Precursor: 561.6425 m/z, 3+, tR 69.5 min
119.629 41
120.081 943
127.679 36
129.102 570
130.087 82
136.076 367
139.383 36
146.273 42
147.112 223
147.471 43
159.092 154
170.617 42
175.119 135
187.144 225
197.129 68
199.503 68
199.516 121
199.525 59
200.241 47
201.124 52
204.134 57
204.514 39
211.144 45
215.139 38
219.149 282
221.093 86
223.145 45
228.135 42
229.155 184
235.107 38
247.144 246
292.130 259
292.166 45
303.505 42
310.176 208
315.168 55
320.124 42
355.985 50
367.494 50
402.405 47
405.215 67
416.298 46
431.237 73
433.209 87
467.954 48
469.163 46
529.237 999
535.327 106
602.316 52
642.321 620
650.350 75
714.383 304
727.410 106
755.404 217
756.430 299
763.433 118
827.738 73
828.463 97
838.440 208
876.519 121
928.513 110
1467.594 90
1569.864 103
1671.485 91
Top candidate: REGADLLTIGYAIYK
Conf.: very likely, 90%
Modified residues: none | Mass error: +1.0 ppm | Explained intensity: 47% | Bonds covered: 6 of 14 | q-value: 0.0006 | Precursor neutral mass: 1681.906 Da | Order not fixed by the main ion series: R1-D5, T8-I9, G10-I13
Matched peaks:
* 129.10 = y1-H2O
* 130.09 = y1-NH3
* 136.08 = imm Y
* 147.11 = y1
* 292.13 = int. GYA
* 292.17 = y2-H2O
* 310.18 = y2
* 405.22 = int. IGYA
* 529.24 = b5
* 642.32 = b6
* 714.38 = y6
* 727.41 = a7
* 755.40 = b7
* 838.44 = b8-H2O
* 928.51 = y8

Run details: Sample from Schistosoma mansoni. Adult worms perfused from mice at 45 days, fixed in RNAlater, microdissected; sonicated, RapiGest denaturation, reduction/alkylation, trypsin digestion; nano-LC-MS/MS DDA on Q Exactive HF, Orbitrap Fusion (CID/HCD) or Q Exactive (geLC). Recorded for this sample: material: esophageal fragment; time: adult, 45 days after mouse infection. Protein digestion was performed with trypsin.